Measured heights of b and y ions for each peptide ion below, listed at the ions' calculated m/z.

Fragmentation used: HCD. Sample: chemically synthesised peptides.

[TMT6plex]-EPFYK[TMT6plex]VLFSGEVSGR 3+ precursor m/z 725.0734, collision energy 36
```text
175.119:150 [y(1)]
232.140:30 [y(2)]
319.172:50 [y(3)]
359.213:780 [b(1)]
418.241:190 [y(4)]
456.266:40 [b(2)]
547.283:20 [y(5)]
562.331:310 [b(5)++]
603.334:60 [b(3)]
604.305:80 [y(6)]
611.865:310 [b(6)++]
668.407:300 [b(7)++]
691.337:190 [y(7)]
704.411:90 [y(11)++]
741.942:130 [b(8)++]
766.397:50 [b(4)]
785.458:70 [b(9)++]
785.943:160 [y(12)++]
813.968:80 [b(10)++]
838.405:300 [y(8)]
859.477:50 [y(13)++]
878.490:330 [b(11)++]
908.004:1000 [y(14)++]
928.024:80 [b(12)++]
951.489:260 [y(9)]
971.540:50 [b(13)++]
1000.051:120 [b(14)++]
1050.558:170 [y(10)]
1407.816:30 [y(11)]
1570.879:20 [y(12)]
```

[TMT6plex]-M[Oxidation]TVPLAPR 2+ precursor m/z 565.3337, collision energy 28
```text
175.119:540 [y(1)]
272.172:420 [y(2)]
343.209:120 [y(3)]
377.206:480 [b(1)]
478.253:120 [b(2)]
553.346:940 [y(5)]
577.322:960 [b(3)]
652.414:1000 [y(6)]
753.462:620 [y(7)]
787.459:280 [b(5)]
858.496:860 [b(6)]
```

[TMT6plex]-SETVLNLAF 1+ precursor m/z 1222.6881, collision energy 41
```text
317.202:180 [b(1)]
446.245:660 [b(2)]
547.292:1000 [b(3)]
646.361:500 [b(4)]
759.445:290 [b(5)]
873.488:200 [b(6)]
```

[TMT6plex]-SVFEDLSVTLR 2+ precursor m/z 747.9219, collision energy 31
```text
175.119:410 [y(1)]
317.202:180 [b(1)]
416.271:140 [b(2)]
563.339:110 [b(3)]
688.435:870 [y(6)]
692.382:170 [b(4)]
803.462:150 [y(7)]
807.409:1000 [b(5)]
920.493:230 [b(6)]
932.505:160 [y(8)]
1007.525:300 [b(7)]
1079.573:460 [y(9)]
1106.593:180 [b(8)]
1178.642:290 [y(10)]
1207.641:210 [b(9)]
1320.725:130 [b(10)]
```

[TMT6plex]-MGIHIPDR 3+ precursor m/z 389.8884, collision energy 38
```text
175.119:1000 [y(1)]
194.103:30 [y(3)++]
290.146:80 [y(2)]
319.174:20 [y(5)++]
334.691:70 [b(4)++]
361.211:170 [b(1)]
387.199:910 [y(3)]
391.233:10 [b(5)++]
418.232:940 [b(2)]
500.283:180 [y(4)]
531.316:930 [b(3)]
637.342:20 [y(5)]
668.375:70 [b(4)]
```

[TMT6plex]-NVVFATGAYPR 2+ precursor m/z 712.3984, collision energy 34
```text
175.119:170 [y(1)]
272.172:370 [y(2)]
344.213:1000 [b(1)]
435.235:90 [y(3)]
443.282:900 [b(2)]
506.272:30 [y(4)]
542.350:700 [b(3)]
563.294:130 [y(5)]
664.341:150 [y(6)]
689.418:420 [b(4)]
735.378:290 [y(7)]
760.456:250 [b(5)]
861.503:120 [b(6)]
882.447:600 [y(8)]
918.525:220 [b(7)]
981.515:630 [y(9)]
989.562:500 [b(8)]
1080.584:330 [y(10)]
1152.625:170 [b(9)]
```

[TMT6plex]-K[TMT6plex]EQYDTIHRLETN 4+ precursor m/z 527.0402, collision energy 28
```text
133.061:375 [y(1)]
234.108:125 [y(2)]
385.201:375 [y(6)++]
422.768:125 [b(3)++]
492.267:375 [y(8)++]
543.975:250 [b(9)+++]
561.813:1000 [b(5)++]
612.337:875 [b(6)++]
624.684:625 [b(11)+++]
632.336:125 [y(5)]
658.367:625 [b(12)+++]
668.879:250 [b(7)++]
769.395:375 [y(6)]
```

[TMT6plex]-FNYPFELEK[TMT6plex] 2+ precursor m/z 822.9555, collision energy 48
```text
376.276:430 [y(1)]
377.239:850 [b(1)]
491.282:1000 [b(2)]
505.318:180 [y(2)]
618.402:160 [y(3)]
654.345:240 [b(3)]
747.445:50 [y(4)]
751.398:20 [b(4)]
894.513:30 [y(5)]
898.466:30 [b(5)]
991.566:80 [y(6)]
1027.509:30 [b(6)]
```

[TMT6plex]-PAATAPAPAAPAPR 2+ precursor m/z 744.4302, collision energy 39
```text
175.119:200 [y(1)]
272.172:357 [y(2)]
327.223:71 [b(1)]
343.209:29 [y(3)]
398.260:1000 [b(2)]
424.243:186 [y(9)++]
440.262:428 [y(4)]
469.297:886 [b(3)]
511.299:129 [y(5)]
570.345:857 [b(4)]
581.322:43 [y(13)++]
582.336:43 [y(6)]
641.382:872 [b(5)]
679.389:214 [y(7)]
738.435:71 [b(6)]
750.426:43 [y(8)]
809.472:414 [b(7)]
847.478:628 [y(9)]
918.516:200 [y(10)]
977.562:100 [b(9)]
1019.563:157 [y(11)]
1048.599:71 [b(10)]
1090.600:114 [y(12)]
1161.637:57 [y(13)]
1313.741:129 [b(13)]
```

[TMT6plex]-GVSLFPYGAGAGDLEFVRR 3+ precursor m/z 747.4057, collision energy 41
```text
175.119:430 [y(1)]
287.192:110 [b(1)]
289.182:110 [y(4)++]
331.220:20 [y(2)]
353.703:20 [y(5)++]
386.260:170 [b(2)]
410.245:290 [y(6)++]
430.288:20 [y(3)]
467.759:20 [y(7)++]
473.292:620 [b(3)]
496.270:30 [y(8)++]
531.788:20 [y(9)++]
577.357:50 [y(4)]
586.376:1000 [b(4)]
595.817:30 [y(11)++]
624.328:50 [y(12)++]
705.860:20 [y(13)++]
733.445:900 [b(5)]
754.386:110 [y(14)++]
819.484:90 [y(6)]
827.920:30 [y(15)++]
830.497:20 [b(6)]
927.979:20 [y(17)++]
934.510:10 [y(7)]
991.532:30 [y(8)]
993.561:30 [b(7)]
1033.549:20 [b(18)++]
1050.582:30 [b(8)]
1062.569:10 [y(9)]
1119.591:30 [y(10)]
1121.619:10 [b(9)]
1190.628:10 [y(11)]
1247.649:40 [y(12)]
1410.712:10 [y(13)]
1421.726:20 [b(13)]
1507.765:30 [y(14)]
```

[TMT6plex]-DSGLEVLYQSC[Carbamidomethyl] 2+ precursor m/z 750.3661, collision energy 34
```text
179.048:630 [y(1)]
266.081:450 [y(2)]
345.197:160 [b(1)]
394.139:60 [y(3)]
432.229:30 [b(2)]
489.251:70 [b(3)]
602.335:180 [b(4)]
731.377:1000 [b(5)]
830.446:920 [b(6)]
943.530:610 [b(7)]
1106.593:130 [b(8)]
1234.652:50 [b(9)]
```

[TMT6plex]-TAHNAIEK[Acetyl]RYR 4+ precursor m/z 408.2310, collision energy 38
```text
175.119:190 [y(1)]
270.161:190 [b(3)++]
327.182:220 [b(4)++]
331.218:470 [b(1)]
332.698:250 [y(4)++]
338.182:120 [y(2)]
362.701:150 [b(5)++]
397.219:120 [y(5)++]
402.255:1000 [b(2)]
453.761:50 [y(6)++]
489.280:160 [y(7)++]
494.283:50 [y(3)]
539.314:110 [b(3)]
546.301:160 [y(8)++]
```

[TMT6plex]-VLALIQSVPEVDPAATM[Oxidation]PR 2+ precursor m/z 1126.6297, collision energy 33
```text
175.119:10 [y(1)]
272.172:60 [y(2)]
329.239:350 [b(1)]
419.207:20 [y(3)]
442.323:350 [b(2)]
513.360:610 [b(3)]
520.255:20 [y(4)]
591.292:20 [y(5)]
626.444:780 [b(4)]
739.528:630 [b(5)]
759.382:1000 [y(7)]
867.586:380 [b(6)]
874.409:30 [y(8)]
954.619:310 [b(7)]
973.477:30 [y(9)]
1053.687:250 [b(8)]
1199.573:340 [y(11)]
1279.782:10 [b(10)]
1298.641:40 [y(12)]
1378.851:20 [b(11)]
1385.673:60 [y(13)]
1493.878:120 [b(12)]
1513.732:50 [y(14)]
1626.816:30 [y(15)]
1739.900:10 [y(16)]
```

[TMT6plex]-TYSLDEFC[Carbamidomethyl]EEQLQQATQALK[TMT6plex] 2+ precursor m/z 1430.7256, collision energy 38
```text
331.218:420 [b(1)]
376.276:880 [y(1)]
489.360:500 [y(2)]
494.281:310 [b(2)]
560.397:510 [y(3)]
581.313:450 [b(3)]
688.456:260 [y(4)]
694.397:200 [b(4)]
789.503:390 [y(5)]
809.424:1000 [b(5)]
860.540:340 [y(6)]
938.467:470 [b(6)]
988.599:200 [y(7)]
1085.535:250 [b(7)]
1116.657:150 [y(8)]
1229.741:90 [y(9)]
1245.566:120 [b(8)]
1357.800:50 [y(10)]
1374.609:90 [b(9)]
1486.843:20 [y(11)]
1503.651:110 [b(10)]
1631.710:80 [b(11)]
1744.794:30 [b(12)]
1872.852:20 [b(13)]
```